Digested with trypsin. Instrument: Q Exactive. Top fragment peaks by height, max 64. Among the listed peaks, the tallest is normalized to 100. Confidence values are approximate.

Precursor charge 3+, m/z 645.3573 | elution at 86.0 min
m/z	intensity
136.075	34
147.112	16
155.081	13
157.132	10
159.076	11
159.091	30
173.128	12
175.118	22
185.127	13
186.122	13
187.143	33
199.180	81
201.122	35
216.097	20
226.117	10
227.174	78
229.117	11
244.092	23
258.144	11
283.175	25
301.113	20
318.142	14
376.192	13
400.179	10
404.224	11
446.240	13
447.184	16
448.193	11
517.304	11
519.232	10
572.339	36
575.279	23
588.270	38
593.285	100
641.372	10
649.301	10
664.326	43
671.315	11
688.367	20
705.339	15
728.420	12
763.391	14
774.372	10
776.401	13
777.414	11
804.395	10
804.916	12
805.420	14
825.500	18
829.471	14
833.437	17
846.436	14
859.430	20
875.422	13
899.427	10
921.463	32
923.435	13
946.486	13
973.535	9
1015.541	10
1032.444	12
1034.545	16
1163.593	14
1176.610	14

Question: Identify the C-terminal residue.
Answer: Lysine (K)

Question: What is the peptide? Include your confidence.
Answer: LLVPGKYEISAVAPGYEK
Confidence: 0.99

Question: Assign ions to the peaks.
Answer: 593.285 is y5; 199.180 is a2; 227.174 is b2; 664.326 is y6; 136.075 is Y immonium; 921.463 is y9; 283.175 is int(PGK); 575.279 is y5-18; 688.367 is int(PGKYEI); 447.184 is int(PGYE); 1034.545 is y10; 147.112 is y1; 1163.593 is y11; 763.391 is y7; 805.420 is y15(2+) 13C; 318.142 is int(PGY); 446.240 is int(PGKY); 804.916 is y15(2+); 258.144 is y2-18; 226.117 is int(APG)

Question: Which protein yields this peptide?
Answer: CPD (MEDL_19224, A0A8S3RAL8), residues 227 to 244.